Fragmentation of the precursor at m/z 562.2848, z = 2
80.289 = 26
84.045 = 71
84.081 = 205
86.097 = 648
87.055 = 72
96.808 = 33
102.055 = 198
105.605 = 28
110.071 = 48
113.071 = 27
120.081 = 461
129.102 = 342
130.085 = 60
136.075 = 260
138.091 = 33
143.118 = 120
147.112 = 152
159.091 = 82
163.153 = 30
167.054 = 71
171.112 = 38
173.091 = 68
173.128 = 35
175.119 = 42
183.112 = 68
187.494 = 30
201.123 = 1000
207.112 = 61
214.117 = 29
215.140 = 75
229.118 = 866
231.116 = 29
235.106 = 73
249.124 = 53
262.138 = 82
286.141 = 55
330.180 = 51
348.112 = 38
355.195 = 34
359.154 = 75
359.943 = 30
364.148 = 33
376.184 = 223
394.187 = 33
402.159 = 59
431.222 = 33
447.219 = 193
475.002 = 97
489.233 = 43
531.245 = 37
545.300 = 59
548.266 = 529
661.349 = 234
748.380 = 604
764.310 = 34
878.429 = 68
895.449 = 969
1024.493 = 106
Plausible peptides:
1) VEFSITANDK: 0.99
PTMs: none
Molecular formula: C49H78N12O18
Calculated monoisotopic mass: 1122.5557 Da
Explained intensity: 82%
Cleavages seen: 9 of 9
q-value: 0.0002
Residues whose order the peaks leave open: none
Annotated peaks: 84.045 [imm E-H2O]; 84.081 [imm K-NH3]; 86.097 [imm L/I]; 87.055 [imm N]; 102.055 [imm E]; 120.081 [imm F]; 129.102 [y1-H2O]; 130.085 [y1-NH3]; 147.112 [y1]; 173.091 [int. TA]; 201.123 [a2]; 207.112 [int. FS-CO]; 215.140 [int. IT]; 229.118 [b2]; 235.106 [int. FS]; 262.138 [y2]; 359.154 [y3-NH3]; 364.148 [int. EFS]; 376.184 [b3]; 402.159 [int. TAND]; 447.219 [y4]; 548.266 [y5]; 661.349 [y6]; 748.380 [b7]; 878.429 [y8-NH3]; 895.449 [y8]; 1024.493 [y9]

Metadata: The sample was sourced from Flavobacterium johnsoniae. The sample: strain: CJ1827 (streptomycin-resistant derivative of ATCC 17061); material: cell lysate; medium: Casitone Yeast Extract (CYE); extract: anti-GFP co-immunoprecipitation after DSSO cross-linking. The digest was prepared with trypsin. The instrument in this experiment was Q Exactive Plus. Processing: isotope clusters collapsed and converted to charge 1; other peaks left as measured.